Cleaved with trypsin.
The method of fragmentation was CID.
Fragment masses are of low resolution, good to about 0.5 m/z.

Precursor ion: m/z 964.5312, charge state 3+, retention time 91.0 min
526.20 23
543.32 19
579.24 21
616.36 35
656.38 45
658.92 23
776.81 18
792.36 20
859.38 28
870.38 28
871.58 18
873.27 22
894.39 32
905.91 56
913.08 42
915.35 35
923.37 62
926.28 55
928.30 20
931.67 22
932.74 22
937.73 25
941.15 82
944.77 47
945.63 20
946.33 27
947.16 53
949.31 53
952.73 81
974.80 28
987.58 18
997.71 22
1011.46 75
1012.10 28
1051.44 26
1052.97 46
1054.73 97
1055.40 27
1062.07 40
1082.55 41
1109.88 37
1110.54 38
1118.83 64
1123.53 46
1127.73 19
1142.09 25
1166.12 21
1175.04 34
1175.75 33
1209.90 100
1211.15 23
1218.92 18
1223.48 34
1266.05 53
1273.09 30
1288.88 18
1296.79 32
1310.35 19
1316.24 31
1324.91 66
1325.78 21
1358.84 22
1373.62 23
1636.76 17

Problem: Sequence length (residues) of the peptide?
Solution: A total of 26 residues.

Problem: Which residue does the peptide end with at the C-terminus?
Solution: K (lysine).

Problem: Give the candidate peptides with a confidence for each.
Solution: DLSNLIKPEDMVTSEHLVTLLSIVPK - almost certain

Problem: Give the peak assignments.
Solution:
526.20	b5-NH3 or y5-NH3
543.32	y5 or b5
656.38	y6 or b6
870.38	y8
871.58	y8 iso1
905.91	b16++
926.28	y25+++
1011.46	b18++
1054.73	y19++
1062.07	b19++
1082.55	y10
1118.83	y20++ or b20++
1166.12	b21-H2O++ or y21-H2O++
1175.04	b21++ or y21++
1218.92	b22++
1288.88	y23++
1324.91	b24++
1373.62	b25++

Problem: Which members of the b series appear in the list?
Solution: b16, b18, b19, b22, b24 and b25.

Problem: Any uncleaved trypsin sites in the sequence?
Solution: No missed cleavages.

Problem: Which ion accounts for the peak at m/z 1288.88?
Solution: Peak m/z 1288.88 -> y23++: the last 23 residues (NLIKPEDMVTSEHLVTLLSIVPK), charge 2+.

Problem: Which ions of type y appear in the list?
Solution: y8, y10, y19, y23 and y25.